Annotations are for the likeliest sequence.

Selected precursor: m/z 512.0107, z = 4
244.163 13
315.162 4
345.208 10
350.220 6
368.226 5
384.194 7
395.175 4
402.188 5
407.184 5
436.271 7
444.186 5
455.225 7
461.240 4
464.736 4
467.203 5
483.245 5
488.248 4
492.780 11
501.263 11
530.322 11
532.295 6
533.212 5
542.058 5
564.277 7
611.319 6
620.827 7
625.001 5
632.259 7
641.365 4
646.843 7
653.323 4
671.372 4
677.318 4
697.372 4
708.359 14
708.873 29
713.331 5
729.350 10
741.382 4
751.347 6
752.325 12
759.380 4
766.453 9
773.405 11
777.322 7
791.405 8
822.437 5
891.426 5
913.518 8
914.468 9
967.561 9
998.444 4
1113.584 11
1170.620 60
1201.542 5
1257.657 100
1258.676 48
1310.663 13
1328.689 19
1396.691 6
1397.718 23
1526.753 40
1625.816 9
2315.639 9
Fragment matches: 244.163 = y2 +PK | 345.208 = y3 +T | 530.322 = y5 +GK | 766.453 = y7 +HV | 913.518 = y8 +F | 492.780 = y9(2+) +A | 1113.584 = y10 +E | 1170.620 = y11 +G | 1257.657 = y12 +S | 1328.689 = y13 +A | 708.359 = y14(2+) +S | 653.323 = y20(3+) | 315.162 = b4 | 402.188 = b5 +S | 501.263 = b6 +V | 620.827 = y12-17(2+) | 1310.663 = y13-18 | 1397.718 = y14-18 | 1526.753 = y15-18 | 1625.816 = y16-18 | 384.194 = b5-18 | 483.245 = b6-18
Candidate peptides:
#1 SGVASVESASGEAFHVGKTPK, 99%
Formula: C88H141N25O31; Mass error: -4.3 ppm; Bond coverage: 15 of 20; Peptide ends: one end was not made by the enzyme; Order not fixed by the main ion series: G2-A4, H15-V16, G17-K18, P20-K21

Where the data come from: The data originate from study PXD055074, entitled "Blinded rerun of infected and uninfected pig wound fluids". The sample was taken from Sus scrofa domesticus. The sample: material: wound fluid from dressing; time: 24 hours post infection (day 1); extract: endogenous peptides (30 kDa filtrate). Protease for the digest: trypsin. The experiment used timsTOF HT as its mass spectrometer.